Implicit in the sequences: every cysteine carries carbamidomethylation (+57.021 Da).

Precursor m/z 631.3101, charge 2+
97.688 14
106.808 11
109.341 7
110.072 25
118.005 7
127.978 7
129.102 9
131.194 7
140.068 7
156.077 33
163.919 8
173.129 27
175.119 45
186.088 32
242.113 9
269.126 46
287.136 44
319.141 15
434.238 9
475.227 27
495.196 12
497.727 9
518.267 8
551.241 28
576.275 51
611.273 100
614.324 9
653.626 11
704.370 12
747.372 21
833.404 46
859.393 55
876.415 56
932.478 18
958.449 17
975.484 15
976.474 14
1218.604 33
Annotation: 175.119 (y1 +R), 475.227 (y4 +GEN), 576.275 (y5 +T), 747.372 (y6 +K[Carbamyl]), 876.415 (y7 +E), 975.484 (y8 +V), 186.088 (b2 +AN), 287.136 (b3 +T), 859.393 (y7-NH3), 269.126 (b3-H2O)
Top candidate: ANTVEK[Carbamyl]TGENR
Posterior probability: 0.90
Calculated monoisotopic mass: 1260.6058 Da
Precursor error: -0.2 ppm
Precursor neutral mass: 1260.606 Da

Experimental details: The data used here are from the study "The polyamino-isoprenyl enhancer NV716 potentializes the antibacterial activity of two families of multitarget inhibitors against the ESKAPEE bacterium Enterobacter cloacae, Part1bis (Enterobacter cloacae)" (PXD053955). This sample is of Enterobacter cloacae origin. Experimental condition: strain: ATCC 23355; material: cell lysate; extract: streptavidin enrichment of click-labelled proteins. For digestion, trypsin was used. Note that the instrument was Q Exactive Plus. Fragment m/z values are singly charged equivalents where a charge could be assigned, and as recorded otherwise.